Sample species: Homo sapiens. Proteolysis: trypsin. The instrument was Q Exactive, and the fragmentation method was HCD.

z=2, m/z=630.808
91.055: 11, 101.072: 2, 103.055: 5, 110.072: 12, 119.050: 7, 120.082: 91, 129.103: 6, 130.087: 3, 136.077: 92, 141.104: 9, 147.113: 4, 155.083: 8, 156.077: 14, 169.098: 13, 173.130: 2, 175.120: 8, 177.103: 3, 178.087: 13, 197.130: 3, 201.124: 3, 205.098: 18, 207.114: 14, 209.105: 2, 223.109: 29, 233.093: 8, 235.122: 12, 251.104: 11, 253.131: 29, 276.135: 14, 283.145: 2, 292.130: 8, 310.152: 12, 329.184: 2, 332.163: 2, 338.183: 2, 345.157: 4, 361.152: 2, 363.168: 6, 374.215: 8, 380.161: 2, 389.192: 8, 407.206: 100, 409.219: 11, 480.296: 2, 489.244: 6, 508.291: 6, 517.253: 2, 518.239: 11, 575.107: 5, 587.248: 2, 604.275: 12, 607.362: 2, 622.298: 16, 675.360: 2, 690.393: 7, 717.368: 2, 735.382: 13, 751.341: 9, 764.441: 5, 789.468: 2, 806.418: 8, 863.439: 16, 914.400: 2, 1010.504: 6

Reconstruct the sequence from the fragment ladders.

Converting the precursor at m/z 630.808 (2+) to neutral mass gives 1259.601 Da.

Start at 19.018 (water plus a proton) and follow the y series from the C-terminus:
y1 156.077: +137.059 = H
y2 253.131: +97.054 = P
y3 310.152: +57.021 = G
y4 407.206: +97.054 = P
y6 622.298: +215.092 = a mass that would fit N + T, or Q + S
y7 735.382: +113.084 = L/I
y8 806.418: +71.036 = A
y9 863.439: +57.021 = G
y10 1010.504: +147.065 = F
Beyond the last y ion, up to the whole peptide (MH+): 250.10 = a mass that would fit S + Y

Reading, N- to C-terminus: <gap 250.10>FGAL<gap 215.092>PGPH (unresolved stretches are given as masses). Each L may be isoleucine.

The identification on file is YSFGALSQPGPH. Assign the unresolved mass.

YS weighs 250.095, for the gap of 250.10.
SQ weighs 215.091, for the gap of 215.092.
The peptide's calculated mass is 1259.593 Da.

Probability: 99%
Peak annotations: {"y1": 156.077, "y2": 253.131, "y3": 310.152, "y4": 407.206, "y6": 622.298, "y7": 735.382, "y8": 806.418, "y9": 863.439, "y10": 1010.504, "b2": 251.104, "y2-H2O": 235.122, "y4-H2O": 389.192, "y5-NH3": 518.239, "y7-H2O": 717.368, "b2-H2O": 233.093, "b3-H2O": 380.161, "a2": 223.109, "internal PG": 155.083, "internal LS-CO": 173.130, "internal FG-CO": 177.103, "internal LS": 201.124, "internal FG": 205.098, "internal FGA": 276.135, "internal SFG": 292.130, "internal LSQ": 329.184, "internal SFGA": 363.168, "imm Q": 101.072, "imm H": 110.072, "imm F": 120.082, "imm Y": 136.077}